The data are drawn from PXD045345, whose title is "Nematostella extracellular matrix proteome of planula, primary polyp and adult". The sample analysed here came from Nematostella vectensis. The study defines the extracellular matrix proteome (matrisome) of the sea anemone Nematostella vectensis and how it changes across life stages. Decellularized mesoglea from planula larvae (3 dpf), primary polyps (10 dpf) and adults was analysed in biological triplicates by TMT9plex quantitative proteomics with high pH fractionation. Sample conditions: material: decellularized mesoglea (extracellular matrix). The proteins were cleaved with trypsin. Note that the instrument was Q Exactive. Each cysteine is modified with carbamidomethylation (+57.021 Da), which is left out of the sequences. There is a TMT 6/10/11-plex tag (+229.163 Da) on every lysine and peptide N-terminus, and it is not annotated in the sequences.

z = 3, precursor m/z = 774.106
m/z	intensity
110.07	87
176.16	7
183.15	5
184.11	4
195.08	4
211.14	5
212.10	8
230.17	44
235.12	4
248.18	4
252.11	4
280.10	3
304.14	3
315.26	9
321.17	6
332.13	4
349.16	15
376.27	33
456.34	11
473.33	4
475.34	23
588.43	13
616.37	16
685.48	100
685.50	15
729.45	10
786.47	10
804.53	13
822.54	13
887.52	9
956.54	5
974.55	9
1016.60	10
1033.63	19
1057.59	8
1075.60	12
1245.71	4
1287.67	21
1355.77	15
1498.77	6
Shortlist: {"ILCLGTSTPDPNHPLVK": 0.99}
Mods: only the fixed ones; Formula: C98[13C]8H176N24[15N]2O29S; Explained intensity: 87%; Backbone bonds with an ion: 13 of 16; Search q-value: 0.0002; Residues whose order the peaks leave open: I1-L2, P9-D10, P11-N12
Fragment ions:
376.27 → y1 +K
475.34 → y2 +V
588.43 → y3 +L
685.48 → y4 +P
822.54 → y5 +H
1033.63 → y7 +PN
1245.71 → y9 +PD
456.34 → b2 +IL
616.37 → b3 +C
729.45 → b4 +L
786.47 → b5 +G
887.52 → b6 +T
974.55 → b7 +S
1075.60 → b8 +T
1287.67 → b10 +PD
1498.77 → b12 +PN
1016.60 → y7-17
956.54 → b7-18
1057.59 → b8-18
315.26 → a1
183.15 → int PL-28
184.11 → int PN-28
211.14 → int PL
212.10 → int PN
235.12 → int HP
252.11 → int NH
349.16 → int PNH
110.07 → imm H
230.17 → cleaved tag